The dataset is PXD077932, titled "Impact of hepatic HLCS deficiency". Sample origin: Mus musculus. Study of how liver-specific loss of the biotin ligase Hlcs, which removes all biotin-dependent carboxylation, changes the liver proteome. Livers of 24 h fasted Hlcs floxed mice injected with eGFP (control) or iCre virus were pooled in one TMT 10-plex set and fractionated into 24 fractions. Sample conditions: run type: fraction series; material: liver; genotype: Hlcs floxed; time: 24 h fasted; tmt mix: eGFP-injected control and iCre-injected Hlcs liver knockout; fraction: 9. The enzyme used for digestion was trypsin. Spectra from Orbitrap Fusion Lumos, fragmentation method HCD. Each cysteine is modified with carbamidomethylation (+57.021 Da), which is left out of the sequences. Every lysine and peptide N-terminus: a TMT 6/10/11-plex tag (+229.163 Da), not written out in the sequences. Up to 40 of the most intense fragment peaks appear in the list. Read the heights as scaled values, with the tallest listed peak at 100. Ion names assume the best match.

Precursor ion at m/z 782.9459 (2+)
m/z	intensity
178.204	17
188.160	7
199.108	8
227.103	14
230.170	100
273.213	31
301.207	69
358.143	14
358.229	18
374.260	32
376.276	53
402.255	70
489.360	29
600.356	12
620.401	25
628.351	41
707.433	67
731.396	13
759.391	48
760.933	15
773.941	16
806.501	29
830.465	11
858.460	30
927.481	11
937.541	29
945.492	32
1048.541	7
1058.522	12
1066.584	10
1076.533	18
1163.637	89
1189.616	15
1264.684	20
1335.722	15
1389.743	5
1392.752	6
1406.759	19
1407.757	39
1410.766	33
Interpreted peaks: 376.276 -> y1, 489.360 -> y2, 620.401 -> y3, 707.433 -> y4, 806.501 -> y5, 937.541 -> y6, 1066.584 -> y7, 1163.637 -> y8, 1264.684 -> y9, 301.207 -> b1, 402.255 -> b2, 628.351 -> b4, 759.391 -> b5, 858.460 -> b6, 945.492 -> b7, 1076.533 -> b8, 1189.616 -> b9, 927.481 -> b7-18, 1058.522 -> b8-18, 273.213 -> a1, 374.260 -> a2, 600.356 -> a4, 731.396 -> a5, 830.465 -> a6, 1048.541 -> a8, 773.941 -> p-18(2+), 199.108 -> int(TP), 227.103 -> int(PE), 358.143 -> int(PEM), 230.170 -> intact tag
ID: ATPEMVSMLK (confidence 0.99)
Elemental formula: C63[13C]8H123N13[15N]2O19S2; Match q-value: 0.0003; Protein: Glutaryl-CoA dehydrogenase, mitochondrial (Gcdh, Q60759); Location: 362-371; Precursor neutral mass: 1563.877 Da; Order not shown by the fragments: none